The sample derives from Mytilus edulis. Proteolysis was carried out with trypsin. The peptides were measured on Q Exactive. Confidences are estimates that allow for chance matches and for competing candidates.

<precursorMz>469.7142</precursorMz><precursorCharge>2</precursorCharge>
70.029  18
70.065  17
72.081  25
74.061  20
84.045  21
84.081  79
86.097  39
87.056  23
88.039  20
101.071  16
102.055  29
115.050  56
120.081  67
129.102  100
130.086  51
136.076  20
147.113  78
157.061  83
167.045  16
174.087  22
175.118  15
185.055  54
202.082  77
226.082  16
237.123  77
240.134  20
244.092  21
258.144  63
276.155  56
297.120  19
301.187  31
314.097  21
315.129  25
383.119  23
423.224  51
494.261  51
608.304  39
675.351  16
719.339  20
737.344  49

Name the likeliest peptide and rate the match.
NESGQFEK
ID confidence: 0.98

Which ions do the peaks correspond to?
* 129.102 = y1-H2O
* 84.081 = imm(K-NH3)
* 147.113 = y1
* 120.081 = imm(F)
* 258.144 = y2-H2O
* 276.155 = y2
* 423.224 = y3
* 130.086 = y1-NH3
* 608.304 = y5
* 102.055 = imm(E)
* 87.056 = a1
* 314.097 = b3-NH3
* 244.092 = b2
* 84.045 = imm(E-H2O)
* 226.082 = b2-H2O
* 101.071 = imm(Q)

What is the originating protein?
Ig-like domain-containing protein (MEDL_66340, A0A8S3VJC6), residues 48 to 55.

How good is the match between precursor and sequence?
Computed m/z 469.7143, giving -0.3 ppm error.

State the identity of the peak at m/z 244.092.
The signal at m/z 244.092 is annotated b2: the first 2 residues (NE), charge 1+.

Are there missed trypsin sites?
Zero missed sites.